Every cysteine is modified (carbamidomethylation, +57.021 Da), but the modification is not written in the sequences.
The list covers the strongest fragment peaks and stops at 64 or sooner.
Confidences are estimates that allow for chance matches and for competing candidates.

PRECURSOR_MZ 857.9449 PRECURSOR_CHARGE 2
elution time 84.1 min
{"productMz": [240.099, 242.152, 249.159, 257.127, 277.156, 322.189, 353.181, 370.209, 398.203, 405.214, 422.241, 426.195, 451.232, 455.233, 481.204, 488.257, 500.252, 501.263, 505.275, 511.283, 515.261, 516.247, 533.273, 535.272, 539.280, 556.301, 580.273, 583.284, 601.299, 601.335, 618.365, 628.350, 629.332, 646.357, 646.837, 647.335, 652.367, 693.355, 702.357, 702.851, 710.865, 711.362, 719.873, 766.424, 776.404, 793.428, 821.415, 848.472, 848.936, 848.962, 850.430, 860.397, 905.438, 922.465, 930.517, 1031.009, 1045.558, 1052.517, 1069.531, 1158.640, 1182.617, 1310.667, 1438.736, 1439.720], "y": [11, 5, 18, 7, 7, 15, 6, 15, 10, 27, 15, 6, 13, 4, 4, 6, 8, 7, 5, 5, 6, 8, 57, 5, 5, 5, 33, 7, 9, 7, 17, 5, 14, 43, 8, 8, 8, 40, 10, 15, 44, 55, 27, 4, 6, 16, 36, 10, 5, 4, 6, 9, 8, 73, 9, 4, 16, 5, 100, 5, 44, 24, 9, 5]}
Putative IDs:
1. YIQQIFTQLEEFR 99%
Molecular formula: C80H119N19O23
Error: +1.5 ppm
Matched intensity: 78%
Bond coverage: 11 of 12
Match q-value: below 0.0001
Measured neutral mass: 1713.875 Da
Order taken from the database: F12-R13
Fragment matches:
  242.152 internal IQ
  249.159 a2
  257.127 internal QQ
  277.156 b2
  322.189 y2
  370.209 internal IQQ
  405.214 b3
  451.232 y3
  505.275 a4
  515.261 b4-H2O
  516.247 b4-NH3
  533.273 b4
  535.272 y8^2
  580.273 y4
  618.365 a5
  628.350 b5-H2O
  629.332 b5-NH3
  646.357 b5
  646.837 y10-H2O^2
  647.335 y10-NH3^2
  693.355 y5
  710.865 y11-H2O^2
  711.362 y11-NH3^2
  719.873 y11^2
  776.404 y12^2
  793.428 b6
  821.415 y6
  848.936 parent-H2O^2
  905.438 y7-NH3
  922.465 y7
  1052.517 y8-NH3
  1069.531 y8
  1182.617 y9
  1310.667 y10
  1438.736 y11

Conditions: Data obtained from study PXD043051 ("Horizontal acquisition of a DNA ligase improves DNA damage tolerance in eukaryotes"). The sample comes from Adineta vaga. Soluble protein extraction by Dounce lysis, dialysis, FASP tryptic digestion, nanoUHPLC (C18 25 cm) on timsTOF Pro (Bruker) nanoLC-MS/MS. Recorded for this sample: material: whole animal soluble protein extract. Proteins were subjected to digestion with trypsin. Source instrument: timsTOF Pro.